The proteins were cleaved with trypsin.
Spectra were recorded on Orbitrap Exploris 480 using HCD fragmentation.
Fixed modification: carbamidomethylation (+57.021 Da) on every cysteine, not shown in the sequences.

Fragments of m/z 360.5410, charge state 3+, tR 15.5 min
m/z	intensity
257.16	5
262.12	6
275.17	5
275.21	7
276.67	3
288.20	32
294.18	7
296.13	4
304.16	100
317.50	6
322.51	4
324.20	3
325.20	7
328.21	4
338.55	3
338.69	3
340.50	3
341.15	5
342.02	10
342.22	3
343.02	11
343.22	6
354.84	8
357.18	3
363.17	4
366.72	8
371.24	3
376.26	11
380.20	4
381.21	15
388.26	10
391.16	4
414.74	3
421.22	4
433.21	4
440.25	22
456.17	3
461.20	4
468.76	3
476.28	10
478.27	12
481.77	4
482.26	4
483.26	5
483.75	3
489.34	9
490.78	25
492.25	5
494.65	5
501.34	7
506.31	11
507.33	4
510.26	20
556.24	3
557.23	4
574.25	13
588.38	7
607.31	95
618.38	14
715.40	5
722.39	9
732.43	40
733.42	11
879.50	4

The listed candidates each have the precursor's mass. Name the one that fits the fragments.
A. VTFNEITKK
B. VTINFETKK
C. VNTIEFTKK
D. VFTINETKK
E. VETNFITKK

The answer is A. Matched b and y ions by option: 9 for A, 5 for B, 3 for C, 5 for D and 4 for E.

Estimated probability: 0.99
What each peak is: y2 = 275.21, internal NEI = 357.18, y6²⁺ = 366.72, y3 = 376.26, internal FNE = 391.16, y7²⁺ = 440.25, y8-H2O²⁺ = 481.77, y8-NH3²⁺ = 482.26, y4 = 489.34, y8²⁺ = 490.78, b5-NH3 = 574.25, y5 = 618.38, y6-NH3 = 715.40, y6 = 732.43, y7 = 879.50
Another precursor seems to contribute: KHNLSLLQK (3+), giving y2 = 275.17, b3 = 380.20, y3 = 388.26, y4 = 501.34, y5 = 588.38